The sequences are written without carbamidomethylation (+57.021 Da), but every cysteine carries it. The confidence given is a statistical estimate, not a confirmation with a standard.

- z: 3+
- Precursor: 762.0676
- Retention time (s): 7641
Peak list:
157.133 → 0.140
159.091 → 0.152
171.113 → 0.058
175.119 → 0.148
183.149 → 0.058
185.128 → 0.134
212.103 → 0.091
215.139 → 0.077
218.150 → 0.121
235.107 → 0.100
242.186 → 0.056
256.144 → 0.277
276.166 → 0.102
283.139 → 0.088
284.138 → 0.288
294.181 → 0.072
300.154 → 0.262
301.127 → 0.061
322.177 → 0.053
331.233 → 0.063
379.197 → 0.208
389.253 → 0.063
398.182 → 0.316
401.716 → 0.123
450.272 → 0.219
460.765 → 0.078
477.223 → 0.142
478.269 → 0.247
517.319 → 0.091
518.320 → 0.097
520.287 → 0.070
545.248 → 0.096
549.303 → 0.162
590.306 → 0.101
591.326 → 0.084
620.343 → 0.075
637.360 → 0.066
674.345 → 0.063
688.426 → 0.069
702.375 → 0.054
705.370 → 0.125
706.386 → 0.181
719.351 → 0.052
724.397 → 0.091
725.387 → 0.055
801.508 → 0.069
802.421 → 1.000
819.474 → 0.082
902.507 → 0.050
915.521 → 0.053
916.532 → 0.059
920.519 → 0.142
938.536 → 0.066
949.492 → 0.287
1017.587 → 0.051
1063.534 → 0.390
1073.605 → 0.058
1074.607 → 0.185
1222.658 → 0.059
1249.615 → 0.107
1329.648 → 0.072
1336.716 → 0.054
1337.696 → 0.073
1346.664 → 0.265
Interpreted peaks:
159.09 imm W
171.11 int. IG
175.12 y1+
212.10 int. PN
215.14 int. IT
256.14 int. PW-CO
276.17 y2+
283.14 int. PNA
284.14 int. PW
301.13 int. WN
322.18 b3-NH3+
379.20 b4-NH3+
389.25 y3+
398.18 int. PWN
401.72 y7++
478.27 b5-NH3+
520.29 y4+
545.25 int. PWNF
549.30 b6-NH3+
591.33 y5+
620.34 b7-NH3+
637.36 b7+
705.37 y6+
706.39 b8-H2O+
724.40 b8+
802.42 y7+
819.47 b9-H2O+
920.52 b10-H2O+
938.54 b10+
949.49 y8+
1063.53 y9+
1249.62 y10+
1329.65 y11-NH3+
1346.66 y11+
Suggested sequence: QPIGVAASITPWNFPNAMITR
How sure: 99%
Formula: C104H162N28O28S
Calculated mass: 2283.1834 Da
Share of listed intensity explained: 68%
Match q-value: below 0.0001
Source protein: Succinate-semialdehyde dehydrogenase (gabD-2, Q5LN84)
Residues: 165-185
Species: Ruegeria pomeroyi
Neutral mass: 2283.181 Da
Order not shown by the fragments: Q1-A7, I9-T10

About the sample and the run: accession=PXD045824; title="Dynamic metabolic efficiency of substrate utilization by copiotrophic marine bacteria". Species listed for the study: Alteromonas macleodii and Ruegeria pomeroyi DSS-3. Experimental condition: strain: DSS-3; material: cells; medium: acetate. Digestion was done with trypsin. The instrument used was Orbitrap Fusion.